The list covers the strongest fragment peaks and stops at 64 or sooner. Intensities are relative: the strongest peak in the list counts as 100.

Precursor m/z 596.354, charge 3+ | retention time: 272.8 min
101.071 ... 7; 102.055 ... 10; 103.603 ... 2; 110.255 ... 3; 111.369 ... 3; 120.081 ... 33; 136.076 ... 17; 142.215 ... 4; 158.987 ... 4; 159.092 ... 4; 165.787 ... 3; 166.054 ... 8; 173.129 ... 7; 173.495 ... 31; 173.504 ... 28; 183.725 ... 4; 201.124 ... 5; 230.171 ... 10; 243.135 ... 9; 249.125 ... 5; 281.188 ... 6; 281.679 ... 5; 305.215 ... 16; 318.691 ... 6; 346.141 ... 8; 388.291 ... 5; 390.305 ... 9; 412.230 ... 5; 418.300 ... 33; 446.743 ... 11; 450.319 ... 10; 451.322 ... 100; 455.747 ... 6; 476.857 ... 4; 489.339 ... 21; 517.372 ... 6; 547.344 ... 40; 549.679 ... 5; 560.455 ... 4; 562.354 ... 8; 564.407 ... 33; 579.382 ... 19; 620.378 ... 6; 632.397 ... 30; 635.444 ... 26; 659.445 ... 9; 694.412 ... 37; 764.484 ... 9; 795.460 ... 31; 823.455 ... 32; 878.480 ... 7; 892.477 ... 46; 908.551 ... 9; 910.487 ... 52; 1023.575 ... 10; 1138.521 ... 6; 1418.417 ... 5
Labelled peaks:
451.322	y1
564.407	y2
635.444	y3
764.484	y4
418.300	b1
547.344	b2
694.412	b3
823.455	b4
910.487	b5
1023.575	b6
892.477	b5-H2O
390.305	a1
795.460	a4
173.129	int(SL-CO)
201.124	int(SL)
243.135	int(LE)
102.055	Imm-E
120.081	Imm-F
305.215	whole tag
Plausible peptides:
1) (+304.21)-LEFESLEALK(+304.21) (prob. 0.99)
PTMs: a TMTpro tag on the N-terminus and a TMTpro tag on K10 | Molecular formula: C70[13C]14H137N13[15N]4O24 | Theoretical neutral mass: 1786.0373 Da | Bonds covered: 9 of 9 | Organism: Mus musculus | Precursor neutral mass: 1786.040 Da

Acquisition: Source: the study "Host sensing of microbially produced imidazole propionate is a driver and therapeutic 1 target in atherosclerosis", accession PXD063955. This one is from Mus musculus. The study tests whether the microbial metabolite imidazole propionate (ImP) drives atherosclerosis through the imidazoline-1 receptor in myeloid cells. Mouse bone marrow-derived macrophages and embryonic fibroblasts were treated in vitro with or without ImP (10 µM), with or without the receptor antagonist AGN192403, for 3 h, then analysed by proteomics and phosphoproteomics. Digestion: trypsin. MS2 spectra: HCD, acquired on Orbitrap Fusion.